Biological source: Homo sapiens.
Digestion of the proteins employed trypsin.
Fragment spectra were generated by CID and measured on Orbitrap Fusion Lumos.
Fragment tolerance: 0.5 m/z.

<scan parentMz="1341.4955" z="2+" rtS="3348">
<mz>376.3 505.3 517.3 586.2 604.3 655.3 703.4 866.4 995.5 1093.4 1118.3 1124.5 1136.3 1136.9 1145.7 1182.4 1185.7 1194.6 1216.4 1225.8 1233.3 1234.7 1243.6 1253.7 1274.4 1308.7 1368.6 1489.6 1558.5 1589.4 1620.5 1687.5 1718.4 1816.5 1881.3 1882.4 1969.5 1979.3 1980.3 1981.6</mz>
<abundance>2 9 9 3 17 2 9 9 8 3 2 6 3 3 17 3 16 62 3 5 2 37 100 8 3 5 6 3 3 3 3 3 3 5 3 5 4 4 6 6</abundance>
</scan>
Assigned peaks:
604.3 y3
703.4 y4
505.3 y2
866.4 y5
517.3 b3
1253.7 y8
995.5 y6
1124.5 y7
1981.6 y13-17
1368.6 y9
1816.5 b12
1216.4 b8-98
1589.4 b11-98
586.2 b4-98
1687.5 b11
1558.5 b10
1718.4 b12-98
376.3 y1
First choice: [+229.1629]-TADS[+79.9663]S[+79.9663]S[+79.9663]S[+79.9663]EDEEEYVVEK[+229.1629] - high
Mods: a TMT 6/10/11-plex tag on the N-terminus, phosphorylation on S4, phosphorylation on S5, phosphorylation on S6, phosphorylation on S7 and a TMT 6/10/11-plex tag on K17
Molecular formula: C93[13C]8H162N20[15N]2O54P4
Theoretical neutral mass: 2680.9766 Da
Mass error: -0.1 ppm
Matched intensity: 28%
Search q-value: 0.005
Protein: Chromobox protein homolog 5 (CBX5, P45973)
Organism: Homo sapiens